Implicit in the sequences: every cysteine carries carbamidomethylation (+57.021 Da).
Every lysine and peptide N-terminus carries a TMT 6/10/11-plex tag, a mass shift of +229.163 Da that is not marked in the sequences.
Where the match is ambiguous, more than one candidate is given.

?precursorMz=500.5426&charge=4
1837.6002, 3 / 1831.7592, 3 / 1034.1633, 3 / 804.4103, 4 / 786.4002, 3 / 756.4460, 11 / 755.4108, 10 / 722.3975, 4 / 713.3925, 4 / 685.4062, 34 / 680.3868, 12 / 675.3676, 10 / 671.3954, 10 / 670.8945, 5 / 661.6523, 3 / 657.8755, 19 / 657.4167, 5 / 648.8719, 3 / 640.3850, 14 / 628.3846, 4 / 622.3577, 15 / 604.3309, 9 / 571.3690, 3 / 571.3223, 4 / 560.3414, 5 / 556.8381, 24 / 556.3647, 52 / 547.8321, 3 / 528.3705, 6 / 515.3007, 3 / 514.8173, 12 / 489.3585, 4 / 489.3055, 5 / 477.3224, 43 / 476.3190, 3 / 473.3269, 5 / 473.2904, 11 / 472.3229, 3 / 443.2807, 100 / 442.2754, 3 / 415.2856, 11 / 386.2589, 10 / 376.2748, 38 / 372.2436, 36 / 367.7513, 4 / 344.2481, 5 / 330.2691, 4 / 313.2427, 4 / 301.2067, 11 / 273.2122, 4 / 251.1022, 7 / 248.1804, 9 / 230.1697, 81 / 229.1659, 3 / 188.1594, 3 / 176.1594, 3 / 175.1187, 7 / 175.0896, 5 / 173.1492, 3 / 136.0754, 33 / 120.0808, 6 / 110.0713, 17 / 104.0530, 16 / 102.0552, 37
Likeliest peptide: AAALEAMKDYTK (secure, 99%)
Modifications: only the fixed ones
Calculated monoisotopic mass: 1998.1428 Da
Mass error: -0.8 ppm
Cleavages seen: 11 of 11
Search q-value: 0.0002
Protein: Stress-induced-phosphoprotein 1 (Stip1, Q60864)
Residues: 435-446
Neutral mass: 1998.141 Da
Order not fixed by the main ion series: none
Fragment matches:
1837.6002, 3 (?) / 1831.7592, 3 (?) / 1034.1633, 3 (?) / 804.4103, 4 (?) / 786.4002, 3 (?) / 756.4460, 11 (b6) / 755.4108, 10 (y4) / 722.3975, 4 (y8^2+) / 713.3925, 4 (y8-H2O^2+) / 685.4062, 34 (b5) / 680.3868, 12 (b9^2+) / 675.3676, 10 (int AMKD) / 671.3954, 10 (?) / 670.8945, 5 (?) / 661.6523, 3 (?) / 657.8755, 19 (y7^2+) / 657.4167, 5 (?) / 648.8719, 3 (y7-H2O^2+) / 640.3850, 14 (y3) / 628.3846, 4 (?) / 622.3577, 15 (y6^2+) / 604.3309, 9 (int MKD) / 571.3690, 3 (?) / 571.3223, 4 (?) / 560.3414, 5 (int AMK) / 556.8381, 24 (y5^2+) / 556.3647, 52 (b4) / 547.8321, 3 (y5-H2O^2+) / 528.3705, 6 (a4) / 515.3007, 3 (?) / 514.8173, 12 (?) / 489.3585, 4 (?) / 489.3055, 5 (int MK) / 477.3224, 43 (y2) / 476.3190, 3 (?) / 473.3269, 5 (?) / 473.2904, 11 (int KD) / 472.3229, 3 (?) / 443.2807, 100 (b3) / 442.2754, 3 (?) / 415.2856, 11 (a3) / 386.2589, 10 (?) / 376.2748, 38 (y1) / 372.2436, 36 (b2) / 367.7513, 4 (?) / 344.2481, 5 (a2) / 330.2691, 4 (?) / 313.2427, 4 (?) / 301.2067, 11 (b1) / 273.2122, 4 (a1) / 251.1022, 7 (?) / 248.1804, 9 (?) / 230.1697, 81 (tag ion) / 229.1659, 3 (?) / 188.1594, 3 (?) / 176.1594, 3 (?) / 175.1187, 7 (?) / 175.0896, 5 (?) / 173.1492, 3 (?) / 136.0754, 33 (immonium Y) / 120.0808, 6 (?) / 110.0713, 17 (?) / 104.0530, 16 (immonium M) / 102.0552, 37 (immonium E)

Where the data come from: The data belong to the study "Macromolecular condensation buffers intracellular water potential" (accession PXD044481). The sample is from Mus musculus. Recorded for this sample: material: primary lung fibroblasts; tmt channels: control, hypoosmotic, hyperosmotic, low temperature, high temperature (duplicates) mixed in one run. enzyme=trypsin. Instrument: Q Exactive, HCD.